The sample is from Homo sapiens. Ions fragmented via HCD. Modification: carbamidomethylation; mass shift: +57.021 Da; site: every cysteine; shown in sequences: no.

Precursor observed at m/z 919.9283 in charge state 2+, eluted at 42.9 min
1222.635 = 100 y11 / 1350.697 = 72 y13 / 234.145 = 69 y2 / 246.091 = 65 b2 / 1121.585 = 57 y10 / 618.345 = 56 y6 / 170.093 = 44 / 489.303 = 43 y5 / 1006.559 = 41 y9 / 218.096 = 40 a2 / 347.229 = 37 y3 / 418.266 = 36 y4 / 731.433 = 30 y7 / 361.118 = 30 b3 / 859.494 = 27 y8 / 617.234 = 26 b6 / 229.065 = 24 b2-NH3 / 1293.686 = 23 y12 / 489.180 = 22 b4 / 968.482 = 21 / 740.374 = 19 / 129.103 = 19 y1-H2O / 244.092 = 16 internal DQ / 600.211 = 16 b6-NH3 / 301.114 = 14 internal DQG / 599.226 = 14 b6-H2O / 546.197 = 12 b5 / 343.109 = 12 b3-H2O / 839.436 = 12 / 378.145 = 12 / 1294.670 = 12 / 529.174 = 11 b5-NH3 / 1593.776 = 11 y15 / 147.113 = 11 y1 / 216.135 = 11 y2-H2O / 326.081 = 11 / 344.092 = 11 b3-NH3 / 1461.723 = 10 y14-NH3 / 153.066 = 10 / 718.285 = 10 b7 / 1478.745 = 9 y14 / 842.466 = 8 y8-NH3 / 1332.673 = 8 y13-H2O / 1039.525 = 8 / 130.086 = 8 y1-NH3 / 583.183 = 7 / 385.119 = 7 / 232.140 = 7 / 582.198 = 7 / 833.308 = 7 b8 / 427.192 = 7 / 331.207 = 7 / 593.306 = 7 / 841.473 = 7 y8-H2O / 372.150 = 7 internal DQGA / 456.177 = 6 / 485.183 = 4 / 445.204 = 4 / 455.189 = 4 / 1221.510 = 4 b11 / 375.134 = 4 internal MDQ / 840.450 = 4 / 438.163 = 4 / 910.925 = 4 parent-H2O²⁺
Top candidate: NMDQGATDFQIEAAISK, 0.90
Modified residues: none; Molecular formula: C77H123N21O29S; Share of listed intensity explained: 82%; Backbone bonds with an ion: 15 of 16; Measured neutral mass: 1837.842 Da; Order not shown by the fragments: N1-M2